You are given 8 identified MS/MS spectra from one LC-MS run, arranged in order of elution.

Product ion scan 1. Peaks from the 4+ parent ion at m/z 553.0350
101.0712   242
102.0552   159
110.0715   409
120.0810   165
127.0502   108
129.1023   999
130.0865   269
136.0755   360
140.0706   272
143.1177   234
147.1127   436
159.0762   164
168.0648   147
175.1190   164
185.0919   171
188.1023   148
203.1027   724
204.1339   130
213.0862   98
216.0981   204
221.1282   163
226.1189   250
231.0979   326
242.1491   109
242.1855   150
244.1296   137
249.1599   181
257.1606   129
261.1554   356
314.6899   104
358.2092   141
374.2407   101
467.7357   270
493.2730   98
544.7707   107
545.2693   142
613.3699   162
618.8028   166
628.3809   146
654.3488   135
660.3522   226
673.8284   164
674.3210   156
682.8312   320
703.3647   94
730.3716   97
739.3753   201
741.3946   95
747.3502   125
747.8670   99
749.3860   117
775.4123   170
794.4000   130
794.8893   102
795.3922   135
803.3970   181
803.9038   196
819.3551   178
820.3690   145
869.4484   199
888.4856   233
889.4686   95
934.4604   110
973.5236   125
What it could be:
1) TEELNREVAGHTEQLQINK (0.90)
Organism: Equus caballus | Precursor neutral mass: 2208.111 Da
Fragment annotation:
101.0712   242 <imm(Q)>
102.0552   159 <imm(E)>
110.0715   409 <imm(H)>
120.0810   165 <unassigned>
127.0502   108 <unassigned>
129.1023   999 <y1-H2O>
130.0865   269 <y1-NH3>
136.0755   360 <unassigned>
140.0706   272 <unassigned>
143.1177   234 <unassigned>
147.1127   436 <y1>
159.0762   164 <unassigned>
168.0648   147 <unassigned>
175.1190   164 <unassigned>
185.0919   171 <unassigned>
188.1023   148 <unassigned>
203.1027   724 <a2>
204.1339   130 <unassigned>
213.0862   98 <b2-H2O>
216.0981   204 <unassigned>
221.1282   163 <unassigned>
226.1189   250 <unassigned>
231.0979   326 <b2>
242.1491   109 <unassigned>
242.1855   150 <unassigned>
244.1296   137 <y2-NH3>
249.1599   181 <unassigned>
257.1606   129 <unassigned>
261.1554   356 <y2>
314.6899   104 <unassigned>
358.2092   141 <unassigned>
374.2407   101 <y3>
467.7357   270 <unassigned>
493.2730   98 <unassigned>
544.7707   107 <unassigned>
545.2693   142 <unassigned>
613.3699   162 <unassigned>
618.8028   166 <b11²⁺>
628.3809   146 <unassigned>
654.3488   135 <unassigned>
660.3522   226 <y17³⁺>
673.8284   164 <unassigned>
674.3210   156 <unassigned>
682.8312   320 <unassigned>
703.3647   94 <y18³⁺>
730.3716   97 <unassigned>
739.3753   201 <unassigned>
741.3946   95 <unassigned>
747.3502   125 <unassigned>
747.8670   99 <unassigned>
749.3860   117 <unassigned>
775.4123   170 <unassigned>
794.4000   130 <unassigned>
794.8893   102 <unassigned>
795.3922   135 <unassigned>
803.3970   181 <unassigned>
803.9038   196 <unassigned>
819.3551   178 <unassigned>
820.3690   145 <unassigned>
869.4484   199 <unassigned>
888.4856   233 <unassigned>
889.4686   95 <unassigned>
934.4604   110 <unassigned>
973.5236   125 <y8>

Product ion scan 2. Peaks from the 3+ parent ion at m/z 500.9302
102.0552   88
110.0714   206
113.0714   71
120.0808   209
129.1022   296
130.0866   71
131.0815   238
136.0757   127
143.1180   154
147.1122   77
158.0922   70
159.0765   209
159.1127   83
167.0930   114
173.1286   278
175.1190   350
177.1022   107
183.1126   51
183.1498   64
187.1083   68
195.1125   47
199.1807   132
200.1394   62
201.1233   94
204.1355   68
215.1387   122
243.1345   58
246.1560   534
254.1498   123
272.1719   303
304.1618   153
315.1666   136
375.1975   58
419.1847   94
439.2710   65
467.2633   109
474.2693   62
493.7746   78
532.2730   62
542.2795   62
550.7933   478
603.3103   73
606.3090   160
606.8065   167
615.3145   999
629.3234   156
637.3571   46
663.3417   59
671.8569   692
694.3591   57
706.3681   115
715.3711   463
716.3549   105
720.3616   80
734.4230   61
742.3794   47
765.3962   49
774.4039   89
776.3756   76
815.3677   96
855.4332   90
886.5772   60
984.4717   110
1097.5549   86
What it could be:
1) ASLENNLREVEAR (0.99)
Precursor neutral mass: 1499.769 Da
Fragment annotation:
102.0552   88 <imm(E)>
110.0714   206 <unassigned>
113.0714   71 <unassigned>
120.0808   209 <unassigned>
129.1022   296 <unassigned>
130.0866   71 <unassigned>
131.0815   238 <a2>
136.0757   127 <unassigned>
143.1180   154 <unassigned>
147.1122   77 <unassigned>
158.0922   70 <y1-NH3>
159.0765   209 <b2>
159.1127   83 <unassigned>
167.0930   114 <unassigned>
173.1286   278 <internal SL-CO>
175.1190   350 <y1>
177.1022   107 <unassigned>
183.1126   51 <internal SL-H2O>
183.1498   64 <unassigned>
187.1083   68 <unassigned>
195.1125   47 <unassigned>
199.1807   132 <unassigned>
200.1394   62 <unassigned>
201.1233   94 <internal SL>
204.1355   68 <unassigned>
215.1387   122 <internal LE-CO>
243.1345   58 <internal LE>
246.1560   534 <y2>
254.1498   123 <b3-H2O>
272.1719   303 <unassigned>
304.1618   153 <unassigned>
315.1666   136 <unassigned>
375.1975   58 <y3>
419.1847   94 <unassigned>
439.2710   65 <unassigned>
467.2633   109 <unassigned>
474.2693   62 <y4>
493.7746   78 <y8²⁺>
532.2730   62 <unassigned>
542.2795   62 <y9-NH3²⁺>
550.7933   478 <y9²⁺>
603.3103   73 <y5>
606.3090   160 <y10-H2O²⁺>
606.8065   167 <y10-NH3²⁺>
615.3145   999 <y10²⁺>
629.3234   156 <unassigned>
637.3571   46 <unassigned>
663.3417   59 <y11-NH3²⁺>
671.8569   692 <y11²⁺>
694.3591   57 <unassigned>
706.3681   115 <y12-H2O²⁺>
715.3711   463 <y12²⁺>
716.3549   105 <unassigned>
720.3616   80 <unassigned>
734.4230   61 <unassigned>
742.3794   47 <b7>
765.3962   49 <unassigned>
774.4039   89 <unassigned>
776.3756   76 <unassigned>
815.3677   96 <unassigned>
855.4332   90 <unassigned>
886.5772   60 <unassigned>
984.4717   110 <unassigned>
1097.5549   86 <unassigned>

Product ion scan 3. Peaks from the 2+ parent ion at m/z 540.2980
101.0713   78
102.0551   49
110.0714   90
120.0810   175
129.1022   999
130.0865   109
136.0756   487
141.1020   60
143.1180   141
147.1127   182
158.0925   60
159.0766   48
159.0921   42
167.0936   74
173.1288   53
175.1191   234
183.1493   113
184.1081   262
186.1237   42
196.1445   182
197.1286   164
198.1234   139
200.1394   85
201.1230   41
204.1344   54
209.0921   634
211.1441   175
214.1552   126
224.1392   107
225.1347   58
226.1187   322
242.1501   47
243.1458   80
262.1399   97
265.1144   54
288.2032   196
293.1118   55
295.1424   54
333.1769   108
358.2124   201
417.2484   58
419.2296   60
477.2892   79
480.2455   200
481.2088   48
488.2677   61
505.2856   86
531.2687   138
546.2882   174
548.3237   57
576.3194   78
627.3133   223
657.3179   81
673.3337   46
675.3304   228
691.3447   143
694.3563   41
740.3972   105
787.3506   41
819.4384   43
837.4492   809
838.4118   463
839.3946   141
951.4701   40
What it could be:
1) NKPLFFADK (0.99)
Organism: Equus caballus | Precursor neutral mass: 1078.581 Da
Fragment annotation:
101.0713   78 <unassigned>
102.0551   49 <unassigned>
110.0714   90 <unassigned>
120.0810   175 <imm(F)>
129.1022   999 <y1-H2O>
130.0865   109 <y1-NH3>
136.0756   487 <unassigned>
141.1020   60 <unassigned>
143.1180   141 <unassigned>
147.1127   182 <y1>
158.0925   60 <unassigned>
159.0766   48 <unassigned>
159.0921   42 <unassigned>
167.0936   74 <unassigned>
173.1288   53 <unassigned>
175.1191   234 <unassigned>
183.1493   113 <unassigned>
184.1081   262 <unassigned>
186.1237   42 <unassigned>
196.1445   182 <unassigned>
197.1286   164 <unassigned>
198.1234   139 <unassigned>
200.1394   85 <unassigned>
201.1230   41 <unassigned>
204.1344   54 <unassigned>
209.0921   634 <unassigned>
211.1441   175 <unassigned>
214.1552   126 <unassigned>
224.1392   107 <unassigned>
225.1347   58 <b2-H2O>
226.1187   322 <b2-NH3>
242.1501   47 <unassigned>
243.1458   80 <b2>
262.1399   97 <y2>
265.1144   54 <unassigned>
288.2032   196 <unassigned>
293.1118   55 <unassigned>
295.1424   54 <unassigned>
333.1769   108 <y3>
358.2124   201 <internal PLF>
417.2484   58 <unassigned>
419.2296   60 <y7²⁺>
477.2892   79 <unassigned>
480.2455   200 <y4>
481.2088   48 <internal FFAD>
488.2677   61 <unassigned>
505.2856   86 <unassigned>
531.2687   138 <unassigned>
546.2882   174 <unassigned>
548.3237   57 <unassigned>
576.3194   78 <internal PLFFA>
627.3133   223 <y5>
657.3179   81 <unassigned>
673.3337   46 <unassigned>
675.3304   228 <unassigned>
691.3447   143 <internal PLFFAD>
694.3563   41 <unassigned>
740.3972   105 <y6>
787.3506   41 <unassigned>
819.4384   43 <y7-H2O>
837.4492   809 <y7>
838.4118   463 <unassigned>
839.3946   141 <unassigned>
951.4701   40 <unassigned>

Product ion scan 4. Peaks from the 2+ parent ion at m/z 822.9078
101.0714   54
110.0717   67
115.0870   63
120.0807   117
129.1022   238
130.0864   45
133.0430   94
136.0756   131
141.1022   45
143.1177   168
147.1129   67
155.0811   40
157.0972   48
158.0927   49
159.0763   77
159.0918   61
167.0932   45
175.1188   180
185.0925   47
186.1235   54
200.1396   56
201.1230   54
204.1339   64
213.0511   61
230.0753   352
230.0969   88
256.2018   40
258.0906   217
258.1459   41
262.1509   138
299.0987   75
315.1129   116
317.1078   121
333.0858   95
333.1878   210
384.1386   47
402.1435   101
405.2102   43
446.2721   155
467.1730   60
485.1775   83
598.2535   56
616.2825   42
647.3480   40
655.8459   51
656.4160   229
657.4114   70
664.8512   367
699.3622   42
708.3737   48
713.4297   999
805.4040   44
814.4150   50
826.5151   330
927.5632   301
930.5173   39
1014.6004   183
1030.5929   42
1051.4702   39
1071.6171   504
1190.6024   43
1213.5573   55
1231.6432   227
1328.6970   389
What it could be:
1) NDSPC[+57.0215]GSTIGPILASR (0.99)
Organism: Equus caballus | Precursor neutral mass: 1643.801 Da
Fragment annotation:
101.0714   54 <unassigned>
110.0717   67 <unassigned>
115.0870   63 <unassigned>
120.0807   117 <unassigned>
129.1022   238 <unassigned>
130.0864   45 <unassigned>
133.0430   94 <imm(C(cam))>
136.0756   131 <unassigned>
141.1022   45 <unassigned>
143.1177   168 <unassigned>
147.1129   67 <unassigned>
155.0811   40 <internal GP>
157.0972   48 <internal SP-CO>
158.0927   49 <y1-NH3>
159.0763   77 <internal AS>
159.0918   61 <unassigned>
167.0932   45 <unassigned>
175.1188   180 <y1>
185.0925   47 <internal SP>
186.1235   54 <unassigned>
200.1396   56 <unassigned>
201.1230   54 <unassigned>
204.1339   64 <unassigned>
213.0511   61 <b2-NH3>
230.0753   352 <b2>
230.0969   88 <internal PC[+57.0215]-CO>
256.2018   40 <unassigned>
258.0906   217 <internal PC[+57.0215]>
258.1459   41 <unassigned>
262.1509   138 <y2>
299.0987   75 <b3-H2O>
315.1129   116 <internal PC[+57.0215]G>
317.1078   121 <b3>
333.0858   95 <unassigned>
333.1878   210 <y3>
384.1386   47 <unassigned>
402.1435   101 <internal SPC[+57.0215]G>
405.2102   43 <unassigned>
446.2721   155 <y4>
467.1730   60 <unassigned>
485.1775   83 <unassigned>
598.2535   56 <unassigned>
616.2825   42 <unassigned>
647.3480   40 <unassigned>
655.8459   51 <y13-H2O²⁺>
656.4160   229 <y6>
657.4114   70 <unassigned>
664.8512   367 <y13²⁺>
699.3622   42 <y14-H2O²⁺>
708.3737   48 <y14²⁺>
713.4297   999 <y7>
805.4040   44 <unassigned>
814.4150   50 <unassigned>
826.5151   330 <y8>
927.5632   301 <y9>
930.5173   39 <unassigned>
1014.6004   183 <y10>
1030.5929   42 <unassigned>
1051.4702   39 <unassigned>
1071.6171   504 <y11>
1190.6024   43 <unassigned>
1213.5573   55 <unassigned>
1231.6432   227 <y12>
1328.6970   389 <y13>

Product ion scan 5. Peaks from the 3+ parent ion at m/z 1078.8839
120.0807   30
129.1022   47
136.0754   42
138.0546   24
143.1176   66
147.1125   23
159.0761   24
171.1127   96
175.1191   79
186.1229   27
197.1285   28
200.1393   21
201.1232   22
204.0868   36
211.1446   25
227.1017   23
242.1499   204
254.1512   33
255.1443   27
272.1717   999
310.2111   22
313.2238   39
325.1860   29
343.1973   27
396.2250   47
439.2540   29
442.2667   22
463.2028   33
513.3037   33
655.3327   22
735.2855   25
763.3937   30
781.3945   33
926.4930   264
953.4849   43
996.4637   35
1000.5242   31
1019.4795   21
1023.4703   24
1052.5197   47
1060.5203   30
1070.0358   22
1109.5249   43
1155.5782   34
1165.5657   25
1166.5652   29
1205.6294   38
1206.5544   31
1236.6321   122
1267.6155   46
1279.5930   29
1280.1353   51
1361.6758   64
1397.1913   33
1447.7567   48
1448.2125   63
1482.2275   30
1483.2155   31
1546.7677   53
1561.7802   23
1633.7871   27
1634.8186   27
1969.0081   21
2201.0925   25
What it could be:
1) GIAVTAYSPLGSPDRPWAKPEDPSLLEDPR (0.85)
Precursor neutral mass: 3233.630 Da
Fragment annotation:
120.0807   30 <unassigned>
129.1022   47 <unassigned>
136.0754   42 <imm(Y)>
138.0546   24 <unassigned>
143.1176   66 <a2>
147.1125   23 <unassigned>
159.0761   24 <unassigned>
171.1127   96 <b2>
175.1191   79 <y1>
186.1229   27 <unassigned>
197.1285   28 <unassigned>
200.1393   21 <internal AK>
201.1232   22 <internal VT>
204.0868   36 <unassigned>
211.1446   25 <internal PL>
227.1017   23 <internal PE>
242.1499   204 <b3>
254.1512   33 <unassigned>
255.1443   27 <y2-NH3>
272.1717   999 <y2>
310.2111   22 <unassigned>
313.2238   39 <unassigned>
325.1860   29 <unassigned>
343.1973   27 <internal AVTA>
396.2250   47 <unassigned>
439.2540   29 <unassigned>
442.2667   22 <b5>
463.2028   33 <unassigned>
513.3037   33 <b6>
655.3327   22 <internal PSLLED>
735.2855   25 <unassigned>
763.3937   30 <b8>
781.3945   33 <unassigned>
926.4930   264 <y8>
953.4849   43 <y16²⁺>
996.4637   35 <unassigned>
1000.5242   31 <unassigned>
1019.4795   21 <unassigned>
1023.4703   24 <unassigned>
1052.5197   47 <unassigned>
1060.5203   30 <unassigned>
1070.0358   22 <unassigned>
1109.5249   43 <unassigned>
1155.5782   34 <unassigned>
1165.5657   25 <unassigned>
1166.5652   29 <unassigned>
1205.6294   38 <unassigned>
1206.5544   31 <unassigned>
1236.6321   122 <y22²⁺>
1267.6155   46 <y11>
1279.5930   29 <unassigned>
1280.1353   51 <y23²⁺>
1361.6758   64 <y24²⁺>
1397.1913   33 <y25²⁺>
1447.7567   48 <unassigned>
1448.2125   63 <unassigned>
1482.2275   30 <b28²⁺>
1483.2155   31 <unassigned>
1546.7677   53 <unassigned>
1561.7802   23 <unassigned>
1633.7871   27 <unassigned>
1634.8186   27 <y14-H2O>
1969.0081   21 <unassigned>
2201.0925   25 <unassigned>

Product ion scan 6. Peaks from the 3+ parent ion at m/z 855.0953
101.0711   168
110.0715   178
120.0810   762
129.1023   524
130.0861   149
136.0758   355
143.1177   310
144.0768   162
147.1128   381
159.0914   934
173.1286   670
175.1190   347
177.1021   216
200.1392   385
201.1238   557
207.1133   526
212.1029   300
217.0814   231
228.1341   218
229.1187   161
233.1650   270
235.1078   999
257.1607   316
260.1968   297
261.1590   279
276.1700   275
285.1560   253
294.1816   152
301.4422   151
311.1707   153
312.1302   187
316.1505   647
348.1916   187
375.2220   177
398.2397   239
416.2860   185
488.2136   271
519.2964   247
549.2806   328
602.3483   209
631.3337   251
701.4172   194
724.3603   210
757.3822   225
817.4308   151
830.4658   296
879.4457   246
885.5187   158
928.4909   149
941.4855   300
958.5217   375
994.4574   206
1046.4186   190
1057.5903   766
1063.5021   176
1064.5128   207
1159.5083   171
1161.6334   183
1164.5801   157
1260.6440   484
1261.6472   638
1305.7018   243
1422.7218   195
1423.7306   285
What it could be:
1) AYIPNFESENNNIVQEVNLDLK (0.90)
Organism: Equus caballus | Precursor neutral mass: 2562.264 Da
Fragment annotation:
101.0711   168 <imm(Q)>
110.0715   178 <unassigned>
120.0810   762 <imm(F)>
129.1023   524 <y1-H2O>
130.0861   149 <y1-NH3>
136.0758   355 <imm(Y)>
143.1177   310 <unassigned>
144.0768   162 <unassigned>
147.1128   381 <y1>
159.0914   934 <unassigned>
173.1286   670 <unassigned>
175.1190   347 <unassigned>
177.1021   216 <unassigned>
200.1392   385 <unassigned>
201.1238   557 <unassigned>
207.1133   526 <a2>
212.1029   300 <unassigned>
217.0814   231 <unassigned>
228.1341   218 <unassigned>
229.1187   161 <unassigned>
233.1650   270 <unassigned>
235.1078   999 <b2>
257.1607   316 <unassigned>
260.1968   297 <y2>
261.1590   279 <unassigned>
276.1700   275 <unassigned>
285.1560   253 <unassigned>
294.1816   152 <unassigned>
301.4422   151 <unassigned>
311.1707   153 <unassigned>
312.1302   187 <unassigned>
316.1505   647 <unassigned>
348.1916   187 <b3>
375.2220   177 <y3>
398.2397   239 <unassigned>
416.2860   185 <unassigned>
488.2136   271 <internal PNFE>
519.2964   247 <unassigned>
549.2806   328 <unassigned>
602.3483   209 <y5>
631.3337   251 <unassigned>
701.4172   194 <y6>
724.3603   210 <unassigned>
757.3822   225 <unassigned>
817.4308   151 <unassigned>
830.4658   296 <y7>
879.4457   246 <unassigned>
885.5187   158 <unassigned>
928.4909   149 <unassigned>
941.4855   300 <y8-NH3>
958.5217   375 <y8>
994.4574   206 <unassigned>
1046.4186   190 <unassigned>
1057.5903   766 <y9>
1063.5021   176 <unassigned>
1064.5128   207 <unassigned>
1159.5083   171 <unassigned>
1161.6334   183 <unassigned>
1164.5801   157 <unassigned>
1260.6440   484 <unassigned>
1261.6472   638 <unassigned>
1305.7018   243 <unassigned>
1422.7218   195 <unassigned>
1423.7306   285 <unassigned>

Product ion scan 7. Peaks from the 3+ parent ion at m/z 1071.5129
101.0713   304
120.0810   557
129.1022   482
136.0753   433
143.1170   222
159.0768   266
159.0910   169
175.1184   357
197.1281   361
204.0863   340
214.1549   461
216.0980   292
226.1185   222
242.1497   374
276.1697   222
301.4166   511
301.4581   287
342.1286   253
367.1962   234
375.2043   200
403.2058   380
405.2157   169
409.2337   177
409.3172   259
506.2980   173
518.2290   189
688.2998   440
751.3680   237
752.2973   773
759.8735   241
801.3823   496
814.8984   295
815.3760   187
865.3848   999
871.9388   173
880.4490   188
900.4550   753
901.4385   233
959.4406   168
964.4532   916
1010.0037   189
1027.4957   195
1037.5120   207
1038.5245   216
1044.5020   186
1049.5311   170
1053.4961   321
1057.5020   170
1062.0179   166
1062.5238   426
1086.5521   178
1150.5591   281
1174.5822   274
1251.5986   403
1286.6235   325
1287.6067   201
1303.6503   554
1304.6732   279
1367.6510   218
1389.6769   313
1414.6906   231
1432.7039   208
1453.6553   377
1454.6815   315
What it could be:
1) QLYEEEIRELQSQISDTSVVLSM[+15.9949]DNNR (0.99)
Organism: Equus caballus | Precursor neutral mass: 3211.517 Da
Fragment annotation:
101.0713   304 <a1>
120.0810   557 <unassigned>
129.1022   482 <unassigned>
136.0753   433 <imm(Y)>
143.1170   222 <unassigned>
159.0768   266 <unassigned>
159.0910   169 <unassigned>
175.1184   357 <y1>
197.1281   361 <unassigned>
204.0863   340 <unassigned>
214.1549   461 <a2>
216.0980   292 <internal QS>
226.1185   222 <unassigned>
242.1497   374 <b2>
276.1697   222 <unassigned>
301.4166   511 <unassigned>
301.4581   287 <unassigned>
342.1286   253 <unassigned>
367.1962   234 <unassigned>
375.2043   200 <unassigned>
403.2058   380 <y3>
405.2157   169 <b3>
409.2337   177 <unassigned>
409.3172   259 <unassigned>
506.2980   173 <unassigned>
518.2290   189 <y4>
688.2998   440 <y6-CH4SO>
751.3680   237 <b12-NH3²⁺>
752.2973   773 <y6>
759.8735   241 <b12²⁺>
801.3823   496 <y7-CH4SO>
814.8984   295 <b13-H2O²⁺>
815.3760   187 <unassigned>
865.3848   999 <y7>
871.9388   173 <b14-NH3²⁺>
880.4490   188 <b14²⁺>
900.4550   753 <y8-CH4SO>
901.4385   233 <unassigned>
959.4406   168 <unassigned>
964.4532   916 <y8>
1010.0037   189 <unassigned>
1027.4957   195 <unassigned>
1037.5120   207 <unassigned>
1038.5245   216 <unassigned>
1044.5020   186 <b8-NH3>
1049.5311   170 <unassigned>
1053.4961   321 <unassigned>
1057.5020   170 <unassigned>
1062.0179   166 <unassigned>
1062.5238   426 <unassigned>
1086.5521   178 <y10-CH4SO>
1150.5591   281 <y10>
1174.5822   274 <b20²⁺>
1251.5986   403 <y11>
1286.6235   325 <b10-NH3>
1287.6067   201 <unassigned>
1303.6503   554 <b10>
1304.6732   279 <unassigned>
1367.6510   218 <unassigned>
1389.6769   313 <unassigned>
1414.6906   231 <b11-NH3>
1432.7039   208 <unassigned>
1453.6553   377 <y13>
1454.6815   315 <unassigned>

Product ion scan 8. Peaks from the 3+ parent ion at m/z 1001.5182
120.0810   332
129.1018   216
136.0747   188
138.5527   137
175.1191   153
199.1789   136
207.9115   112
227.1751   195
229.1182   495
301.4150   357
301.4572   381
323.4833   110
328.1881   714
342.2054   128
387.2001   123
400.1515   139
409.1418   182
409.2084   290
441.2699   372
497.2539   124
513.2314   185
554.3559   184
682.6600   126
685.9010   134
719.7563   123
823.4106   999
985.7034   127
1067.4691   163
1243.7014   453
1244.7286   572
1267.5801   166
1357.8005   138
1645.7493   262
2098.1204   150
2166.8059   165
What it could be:
1) DLVILLYETALLSSGFSLEDPQTHANR (0.90)
Precursor neutral mass: 3001.533 Da
Fragment annotation:
120.0810   332 <imm(F)>
129.1018   216 <unassigned>
136.0747   188 <imm(Y)>
138.5527   137 <unassigned>
175.1191   153 <y1>
199.1789   136 <internal IL-CO>
207.9115   112 <unassigned>
227.1751   195 <internal IL>
229.1182   495 <b2>
301.4150   357 <unassigned>
301.4572   381 <unassigned>
323.4833   110 <unassigned>
328.1881   714 <b3>
342.2054   128 <unassigned>
387.2001   123 <unassigned>
400.1515   139 <unassigned>
409.1418   182 <unassigned>
409.2084   290 <unassigned>
441.2699   372 <b4>
497.2539   124 <y4>
513.2314   185 <unassigned>
554.3559   184 <b5>
682.6600   126 <unassigned>
685.9010   134 <unassigned>
719.7563   123 <unassigned>
823.4106   999 <y7>
985.7034   127 <unassigned>
1067.4691   163 <y9>
1243.7014   453 <unassigned>
1244.7286   572 <b11>
1267.5801   166 <y11>
1357.8005   138 <b12>
1645.7493   262 <y15>
2098.1204   150 <unassigned>
2166.8059   165 <unassigned>

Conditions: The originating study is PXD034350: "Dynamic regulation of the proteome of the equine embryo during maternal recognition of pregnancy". Sample from Equus caballus. Embryo samples concentrated on 10K Amicon filters, short SDS-PAGE, in-gel reduction, alkylation, LysC and trypsin digestion; nano-LC on a 50 cm C18 EasySpray column coupled to a Q Exactive HF-X, data-dependent acquisition, MaxQuant analysis. Sample conditions: material: embryo (conceptus). Digest: trypsin. The technique used to fragment the peptides was HCD.